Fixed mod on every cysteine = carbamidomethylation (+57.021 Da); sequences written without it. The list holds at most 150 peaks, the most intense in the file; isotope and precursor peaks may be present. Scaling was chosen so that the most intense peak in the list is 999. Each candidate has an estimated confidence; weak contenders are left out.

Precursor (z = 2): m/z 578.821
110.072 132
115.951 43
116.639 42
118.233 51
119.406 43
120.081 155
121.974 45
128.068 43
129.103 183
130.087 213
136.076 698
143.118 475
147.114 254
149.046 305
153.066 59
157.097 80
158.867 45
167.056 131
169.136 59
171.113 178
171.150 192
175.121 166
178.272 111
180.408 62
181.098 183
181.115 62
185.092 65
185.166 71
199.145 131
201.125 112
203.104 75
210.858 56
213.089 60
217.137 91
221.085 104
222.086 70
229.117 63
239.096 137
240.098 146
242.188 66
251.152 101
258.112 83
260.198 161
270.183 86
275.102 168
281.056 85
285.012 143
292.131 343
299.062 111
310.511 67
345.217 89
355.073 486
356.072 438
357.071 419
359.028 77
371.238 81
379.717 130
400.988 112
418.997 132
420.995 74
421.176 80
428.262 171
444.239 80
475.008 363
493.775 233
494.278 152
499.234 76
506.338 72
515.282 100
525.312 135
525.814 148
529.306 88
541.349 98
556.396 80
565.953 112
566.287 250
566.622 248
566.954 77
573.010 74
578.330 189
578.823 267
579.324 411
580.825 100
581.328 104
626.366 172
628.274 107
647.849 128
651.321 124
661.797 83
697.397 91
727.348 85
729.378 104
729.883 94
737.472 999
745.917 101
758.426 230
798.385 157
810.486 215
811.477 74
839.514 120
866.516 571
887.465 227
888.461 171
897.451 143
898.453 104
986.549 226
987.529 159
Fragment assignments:
147.11	y1 +K
260.20	y2 +I
506.34	y4 +FV
758.43	y6 +HD
379.72	y6++
887.47	y7 +E
444.24	y7++
986.55	y8 +V
493.78	y8++
171.11	b2 +GI
270.18	b3 +V
651.32	b6 +EHD
798.39	b7 +F
897.45	b8 +V
129.10	y1-H2O
130.09	y1-NH3
143.12	a2
242.19	a3
578.82	precursor++
499.23	internal HDFV
110.07	imm(H)
120.08	imm(F)
494.28	y8++ M+1
888.46	y7 M+1
898.45	b8 M+1
Sequences that fit:
1. GIVEHDFVIK (confidence 99%)
Chemical formula: C54H85N13O15
Calculated mass: 1155.6288 Da
Bonds covered: 7 of 9
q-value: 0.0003
From protein: Guanine nucleotide-binding protein subunit alpha-12 (GNA12, Q03113)
Protein positions: 210-219
Species: Homo sapiens
Observed mass: 1155.627 Da

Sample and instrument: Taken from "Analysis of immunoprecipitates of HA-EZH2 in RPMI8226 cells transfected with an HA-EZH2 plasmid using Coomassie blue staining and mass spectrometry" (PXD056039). Sample source (organism): Homo sapiens. Sample conditions: strain: RPMI8226; material: myeloma cell line immunoprecipitate; genotype: transfected with HA-EZH2 plasmid; treatment: anti-HA immunoprecipitation (bait HA-EZH2); extract: anti-HA immunoprecipitate, SDS-PAGE gel band, trypsin digest. The protease used was trypsin. Run on LTQ Orbitrap, fragmented with HCD.